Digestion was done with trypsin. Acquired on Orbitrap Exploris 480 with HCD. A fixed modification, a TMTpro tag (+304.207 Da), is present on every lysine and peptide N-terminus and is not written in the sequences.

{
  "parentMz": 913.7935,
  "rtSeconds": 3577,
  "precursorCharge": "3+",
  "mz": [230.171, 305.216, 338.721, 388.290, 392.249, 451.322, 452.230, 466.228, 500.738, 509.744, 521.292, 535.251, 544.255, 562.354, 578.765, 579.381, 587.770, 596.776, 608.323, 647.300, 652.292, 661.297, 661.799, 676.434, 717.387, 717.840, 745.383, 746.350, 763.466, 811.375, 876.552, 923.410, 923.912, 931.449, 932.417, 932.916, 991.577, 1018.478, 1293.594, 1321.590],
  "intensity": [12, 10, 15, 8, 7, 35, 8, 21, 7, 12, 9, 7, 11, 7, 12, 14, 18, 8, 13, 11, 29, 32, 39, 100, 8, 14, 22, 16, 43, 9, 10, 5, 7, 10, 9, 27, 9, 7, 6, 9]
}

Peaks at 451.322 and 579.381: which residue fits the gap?
The spacing of 128.059 matches glutamine (Q), whose residue mass is 128.059.

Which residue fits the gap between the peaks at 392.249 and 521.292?
A difference of 129.043 is observed; it matches glutamate (E), residue mass 129.043.

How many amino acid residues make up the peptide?
The peptide is 20 residues long.

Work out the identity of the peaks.
451.322 = y1, 579.381 = y2, 676.434 = y3, 338.721 = y3 2+, 763.466 = y4, 876.552 = y5, 991.577 = y6, 392.249 = b1, 521.292 = b2, 608.323 = b3, 745.383 = b4, 931.449 = b6, 466.228 = b6 2+, 1018.478 = b7, 509.744 = b7 2+, 596.776 = b9 2+, 1321.590 = b10, 661.297 = b10 2+, 717.840 = b11 2+, 746.350 = b12 2+, 932.417 = b15 2+, 562.354 = y2-NH3, 500.738 = b7-H2O 2+, 544.255 = b8-H2O 2+, 587.770 = b9-H2O 2+, 652.292 = b10-H2O 2+, 923.410 = b15-H2O 2+, 717.387 = a4, 1293.594 = a10, 305.216 = cleaved tag, 661.799 = b10 2+ 13C, 923.912 = b15-H2O 2+ 13C

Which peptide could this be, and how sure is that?
SESHGESSSELGEQDLSPQK (99%)

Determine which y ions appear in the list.
y1, y2, y3, y4, y5 and y6.